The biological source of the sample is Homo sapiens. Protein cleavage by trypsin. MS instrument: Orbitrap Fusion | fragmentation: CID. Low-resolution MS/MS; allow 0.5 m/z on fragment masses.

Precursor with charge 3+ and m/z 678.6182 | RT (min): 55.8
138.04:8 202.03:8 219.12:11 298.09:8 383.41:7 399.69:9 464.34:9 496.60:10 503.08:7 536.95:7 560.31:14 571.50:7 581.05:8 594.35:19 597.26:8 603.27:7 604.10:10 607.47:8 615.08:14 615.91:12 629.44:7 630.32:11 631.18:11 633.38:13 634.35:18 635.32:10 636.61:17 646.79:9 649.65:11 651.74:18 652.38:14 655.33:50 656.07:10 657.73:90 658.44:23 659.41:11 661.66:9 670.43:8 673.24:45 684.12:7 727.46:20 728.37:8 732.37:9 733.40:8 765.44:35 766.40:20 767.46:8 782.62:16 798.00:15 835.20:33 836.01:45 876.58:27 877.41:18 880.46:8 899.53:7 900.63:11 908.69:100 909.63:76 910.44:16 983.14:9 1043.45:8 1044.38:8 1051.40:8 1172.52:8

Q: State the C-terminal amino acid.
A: That is lysine (K).

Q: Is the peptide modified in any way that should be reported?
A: Yes, this peptide carries oxidation on M2 and oxidation on M3.

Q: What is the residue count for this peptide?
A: The peptide is 17 residues long.

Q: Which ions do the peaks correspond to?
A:
| m/z | ion |
|---|---|
| 765.44 | y6 |
| 383.41 | y6++ |
| 880.46 | y7 |
| 1043.45 | y8 |
| 1172.52 | y9 |
| 655.33 | y10++ |
| 727.46 | y12++ |
| 835.20 | y14++ |
| 908.69 | y15++ |
| 219.12 | b2 |
| 581.05 | b5 |
| 496.60 | b9++ |
| 899.53 | y15-H2O++ |
| 766.40 | y6 isotope |

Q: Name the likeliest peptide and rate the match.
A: AM[Oxidation]M[Oxidation]SQSGHEYDPINYMK
P(correct): 99%

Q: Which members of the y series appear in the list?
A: y6, y7, y8, y9, y10, y12, y14 and y15.